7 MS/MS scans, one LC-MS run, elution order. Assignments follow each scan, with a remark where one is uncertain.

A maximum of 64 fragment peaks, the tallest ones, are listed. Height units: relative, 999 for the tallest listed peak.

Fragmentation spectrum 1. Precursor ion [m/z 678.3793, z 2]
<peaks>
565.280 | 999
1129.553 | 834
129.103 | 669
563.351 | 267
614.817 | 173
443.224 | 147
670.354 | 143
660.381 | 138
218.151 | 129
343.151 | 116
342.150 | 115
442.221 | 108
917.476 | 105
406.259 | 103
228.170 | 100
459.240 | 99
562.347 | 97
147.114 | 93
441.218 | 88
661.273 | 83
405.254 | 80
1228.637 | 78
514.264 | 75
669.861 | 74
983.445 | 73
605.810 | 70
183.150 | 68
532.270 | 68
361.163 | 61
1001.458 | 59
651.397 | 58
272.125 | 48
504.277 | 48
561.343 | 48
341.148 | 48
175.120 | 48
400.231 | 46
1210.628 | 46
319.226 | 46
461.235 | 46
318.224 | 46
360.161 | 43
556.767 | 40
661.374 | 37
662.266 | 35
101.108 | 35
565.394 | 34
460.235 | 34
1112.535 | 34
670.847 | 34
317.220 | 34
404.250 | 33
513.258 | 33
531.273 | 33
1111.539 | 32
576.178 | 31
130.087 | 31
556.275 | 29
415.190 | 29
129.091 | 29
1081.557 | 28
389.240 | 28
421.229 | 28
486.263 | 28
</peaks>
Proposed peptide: unassigned

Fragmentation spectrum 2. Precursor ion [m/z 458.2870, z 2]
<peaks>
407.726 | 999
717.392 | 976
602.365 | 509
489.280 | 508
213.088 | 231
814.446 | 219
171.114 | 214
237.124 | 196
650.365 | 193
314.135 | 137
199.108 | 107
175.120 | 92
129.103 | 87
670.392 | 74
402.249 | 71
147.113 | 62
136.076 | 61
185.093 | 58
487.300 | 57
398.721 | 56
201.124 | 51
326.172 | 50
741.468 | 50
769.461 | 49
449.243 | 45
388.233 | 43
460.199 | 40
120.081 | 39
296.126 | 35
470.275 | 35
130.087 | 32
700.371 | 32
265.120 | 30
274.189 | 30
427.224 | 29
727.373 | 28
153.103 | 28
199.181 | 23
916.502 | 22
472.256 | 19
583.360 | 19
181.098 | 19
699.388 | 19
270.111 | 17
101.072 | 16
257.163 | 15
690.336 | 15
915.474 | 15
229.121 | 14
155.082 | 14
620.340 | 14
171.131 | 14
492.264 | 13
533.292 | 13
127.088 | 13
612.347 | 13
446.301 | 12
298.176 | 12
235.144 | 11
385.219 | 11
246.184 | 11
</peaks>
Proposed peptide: VRVDLSVK
Estimated confidence: 0.60
What each peak is:
<peaks>
407.726 | 999 (n/a)
717.392 | 976 (n/a)
602.365 | 509 (n/a)
489.280 | 508 (n/a)
213.088 | 231 (n/a)
814.446 | 219 (n/a)
171.114 | 214 (n/a)
237.124 | 196 (n/a)
650.365 | 193 (n/a)
314.135 | 137 (n/a)
199.108 | 107 (n/a)
175.120 | 92 (n/a)
129.103 | 87 (y1-18)
670.392 | 74 (b6)
402.249 | 71 (n/a)
147.113 | 62 (y1)
136.076 | 61 (n/a)
185.093 | 58 (n/a)
487.300 | 57 (n/a)
398.721 | 56 (n/a)
201.124 | 51 (n/a)
326.172 | 50 (n/a)
741.468 | 50 (a7)
769.461 | 49 (b7)
449.243 | 45 (n/a)
388.233 | 43 (n/a)
460.199 | 40 (n/a)
120.081 | 39 (n/a)
296.126 | 35 (n/a)
470.275 | 35 (b4)
130.087 | 32 (y1-17)
700.371 | 32 (n/a)
265.120 | 30 (n/a)
274.189 | 30 (n/a)
427.224 | 29 (n/a)
727.373 | 28 (n/a)
153.103 | 28 (n/a)
199.181 | 23 (n/a)
916.502 | 22 (n/a)
472.256 | 19 (n/a)
583.360 | 19 (b5)
181.098 | 19 (n/a)
699.388 | 19 (n/a)
270.111 | 17 (n/a)
101.072 | 16 (n/a)
257.163 | 15 (n/a)
690.336 | 15 (n/a)
915.474 | 15 (n/a)
229.121 | 14 (n/a)
155.082 | 14 (n/a)
620.340 | 14 (n/a)
171.131 | 14 (n/a)
492.264 | 13 (n/a)
533.292 | 13 (n/a)
127.088 | 13 (n/a)
612.347 | 13 (n/a)
446.301 | 12 (y4)
298.176 | 12 (n/a)
235.144 | 11 (n/a)
385.219 | 11 (n/a)
246.184 | 11 (y2)
</peaks>
Further peaks fit a co-eluting peptide: TPDLSQVR, charge 2, m/z 458.25; its peaks: y1 = 175.120, b2 = 199.108, y2 = 274.189, b3 = 314.135, y3 = 402.249, b4 = 427.224, y4 = 489.280, y5 = 602.365, y6 = 717.392, y7 = 814.446

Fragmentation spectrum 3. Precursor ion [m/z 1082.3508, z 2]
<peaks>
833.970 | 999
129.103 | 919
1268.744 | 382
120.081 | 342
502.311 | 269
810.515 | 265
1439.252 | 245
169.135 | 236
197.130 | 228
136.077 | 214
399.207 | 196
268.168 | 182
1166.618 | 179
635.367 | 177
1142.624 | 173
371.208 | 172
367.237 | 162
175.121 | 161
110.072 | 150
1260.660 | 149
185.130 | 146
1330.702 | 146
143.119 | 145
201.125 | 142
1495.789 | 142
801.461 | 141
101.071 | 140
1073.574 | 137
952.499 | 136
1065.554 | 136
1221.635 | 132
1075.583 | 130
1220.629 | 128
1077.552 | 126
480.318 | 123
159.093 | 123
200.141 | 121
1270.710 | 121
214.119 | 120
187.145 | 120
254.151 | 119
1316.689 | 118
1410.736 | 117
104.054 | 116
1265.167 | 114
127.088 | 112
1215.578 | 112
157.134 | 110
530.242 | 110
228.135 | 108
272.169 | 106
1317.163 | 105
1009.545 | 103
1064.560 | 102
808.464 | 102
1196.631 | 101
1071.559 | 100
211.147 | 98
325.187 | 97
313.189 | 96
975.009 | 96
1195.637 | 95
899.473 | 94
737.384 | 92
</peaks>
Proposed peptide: no peptide assigned

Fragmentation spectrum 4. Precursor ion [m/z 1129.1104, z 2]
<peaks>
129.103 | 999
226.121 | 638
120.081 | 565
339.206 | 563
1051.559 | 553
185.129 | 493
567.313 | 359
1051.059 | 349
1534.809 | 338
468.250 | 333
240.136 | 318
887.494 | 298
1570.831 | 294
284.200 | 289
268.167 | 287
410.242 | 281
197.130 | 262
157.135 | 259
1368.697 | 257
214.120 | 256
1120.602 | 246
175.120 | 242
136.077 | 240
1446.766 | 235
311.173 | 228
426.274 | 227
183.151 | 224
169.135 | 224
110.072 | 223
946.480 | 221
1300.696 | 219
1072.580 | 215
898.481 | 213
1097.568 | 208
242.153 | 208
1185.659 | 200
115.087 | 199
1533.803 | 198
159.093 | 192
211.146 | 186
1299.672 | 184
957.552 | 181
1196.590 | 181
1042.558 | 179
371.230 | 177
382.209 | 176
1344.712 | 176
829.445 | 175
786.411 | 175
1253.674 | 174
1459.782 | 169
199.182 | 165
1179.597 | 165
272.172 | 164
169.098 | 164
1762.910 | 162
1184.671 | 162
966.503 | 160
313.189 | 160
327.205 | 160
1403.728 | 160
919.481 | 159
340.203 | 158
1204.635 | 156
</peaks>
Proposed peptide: not identified

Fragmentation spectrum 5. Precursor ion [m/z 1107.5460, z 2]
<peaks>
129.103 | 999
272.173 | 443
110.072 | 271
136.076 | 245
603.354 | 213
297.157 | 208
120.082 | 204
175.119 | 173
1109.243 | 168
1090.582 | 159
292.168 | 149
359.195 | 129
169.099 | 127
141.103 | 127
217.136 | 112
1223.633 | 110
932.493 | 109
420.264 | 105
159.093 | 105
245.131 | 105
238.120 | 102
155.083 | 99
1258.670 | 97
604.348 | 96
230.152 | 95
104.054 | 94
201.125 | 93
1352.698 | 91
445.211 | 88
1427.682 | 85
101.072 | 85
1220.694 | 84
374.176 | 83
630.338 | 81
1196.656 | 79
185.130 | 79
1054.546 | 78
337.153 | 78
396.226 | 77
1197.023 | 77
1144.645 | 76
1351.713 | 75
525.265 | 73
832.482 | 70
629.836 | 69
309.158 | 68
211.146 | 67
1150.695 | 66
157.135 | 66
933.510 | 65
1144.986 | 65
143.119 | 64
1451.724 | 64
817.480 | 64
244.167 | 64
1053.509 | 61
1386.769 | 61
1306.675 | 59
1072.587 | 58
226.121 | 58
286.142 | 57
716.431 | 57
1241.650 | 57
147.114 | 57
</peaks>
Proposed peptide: unassigned

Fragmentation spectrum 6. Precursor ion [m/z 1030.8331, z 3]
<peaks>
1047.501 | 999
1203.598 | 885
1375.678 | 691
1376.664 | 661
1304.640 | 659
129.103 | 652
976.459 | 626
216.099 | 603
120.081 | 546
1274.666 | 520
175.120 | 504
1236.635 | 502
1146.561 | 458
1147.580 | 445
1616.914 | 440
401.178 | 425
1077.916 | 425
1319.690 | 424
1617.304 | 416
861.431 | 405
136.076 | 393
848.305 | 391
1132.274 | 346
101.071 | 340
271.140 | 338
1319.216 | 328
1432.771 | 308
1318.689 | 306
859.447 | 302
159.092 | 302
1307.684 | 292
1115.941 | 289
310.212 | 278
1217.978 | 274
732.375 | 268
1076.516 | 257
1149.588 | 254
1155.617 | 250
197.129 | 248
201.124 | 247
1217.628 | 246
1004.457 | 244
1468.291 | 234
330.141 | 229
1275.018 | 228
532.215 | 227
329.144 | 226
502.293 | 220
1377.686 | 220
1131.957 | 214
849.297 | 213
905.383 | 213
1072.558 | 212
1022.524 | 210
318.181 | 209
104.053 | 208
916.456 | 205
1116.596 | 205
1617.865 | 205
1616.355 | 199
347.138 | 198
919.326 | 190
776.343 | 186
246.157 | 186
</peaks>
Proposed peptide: unassigned

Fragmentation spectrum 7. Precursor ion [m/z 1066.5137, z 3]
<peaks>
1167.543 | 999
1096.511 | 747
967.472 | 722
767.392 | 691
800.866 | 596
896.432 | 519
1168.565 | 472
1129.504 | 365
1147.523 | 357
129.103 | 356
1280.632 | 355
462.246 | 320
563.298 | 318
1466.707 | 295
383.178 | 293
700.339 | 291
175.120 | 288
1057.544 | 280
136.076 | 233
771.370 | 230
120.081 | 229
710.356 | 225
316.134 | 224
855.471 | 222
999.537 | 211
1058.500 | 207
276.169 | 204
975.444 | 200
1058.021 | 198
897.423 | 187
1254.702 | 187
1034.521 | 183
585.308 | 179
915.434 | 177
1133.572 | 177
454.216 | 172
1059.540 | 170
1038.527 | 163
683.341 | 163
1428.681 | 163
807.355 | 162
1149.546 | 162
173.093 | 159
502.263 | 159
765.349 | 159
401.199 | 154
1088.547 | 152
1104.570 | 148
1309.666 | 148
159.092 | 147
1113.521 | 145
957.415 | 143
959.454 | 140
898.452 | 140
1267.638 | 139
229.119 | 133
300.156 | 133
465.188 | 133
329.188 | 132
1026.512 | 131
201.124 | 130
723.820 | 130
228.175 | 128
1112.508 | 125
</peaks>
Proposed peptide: unknown
Part of the spectrum fits: M[+15.9949]TTMPDNALTAPLATALDALAEAEGFTWTR, charge 3, m/z 1065.86; its peaks: y1 = 175.120, y2 = 276.169, y3 = 462.246, y4 = 563.298, y7 = 896.432, y9 = 1096.511, y10 = 1167.543, y11 = 1280.632

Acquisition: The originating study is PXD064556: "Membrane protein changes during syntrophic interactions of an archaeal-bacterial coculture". Organisms in this study: Nitratidesulfovibrio vulgaris str. Hildenborough and Methanococcus maripaludis S2. Sample details: material: whole cells; medium: CCMA medium, anaerobic, 37 °C; time: stationary phase. Proteolysis: trypsin. Instrument = Orbitrap Exploris 480; fragmentation = HCD.